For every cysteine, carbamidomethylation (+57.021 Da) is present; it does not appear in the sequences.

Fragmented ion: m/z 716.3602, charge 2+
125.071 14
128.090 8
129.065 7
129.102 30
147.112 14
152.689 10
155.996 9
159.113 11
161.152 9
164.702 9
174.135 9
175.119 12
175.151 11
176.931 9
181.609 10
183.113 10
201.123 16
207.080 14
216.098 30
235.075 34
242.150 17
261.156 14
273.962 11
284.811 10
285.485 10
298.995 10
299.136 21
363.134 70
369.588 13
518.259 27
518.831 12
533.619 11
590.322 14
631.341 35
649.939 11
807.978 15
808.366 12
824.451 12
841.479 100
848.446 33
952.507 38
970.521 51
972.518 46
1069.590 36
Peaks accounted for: y7 at 841.479, b3 at 363.134, y8 at 970.521, y8-H2O at 952.507, y9 at 1069.590, y5 at 631.341, b2 at 235.075, y1-H2O at 129.102, int(SQ) at 216.098, y4 at 518.259, b3-CH4SO at 299.136, int(LQ) at 242.150, y2 at 261.156, y10-H2O++ at 590.322, a2 at 207.080, y1 at 147.112, y7-NH3 at 824.451
Candidate: M[Oxidation]SQVEPILQENK (99%)
Mods: oxidation on M1
Elemental formula: C60H102N16O22S
Backbone bonds with an ion: 8 of 11
Taxon: Flavobacterium johnsoniae

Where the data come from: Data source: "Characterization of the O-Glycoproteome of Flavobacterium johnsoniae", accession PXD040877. This sample is of Flavobacterium johnsoniae UW101 origin. The sample was digested using trypsin. The instrument was Orbitrap Fusion Lumos.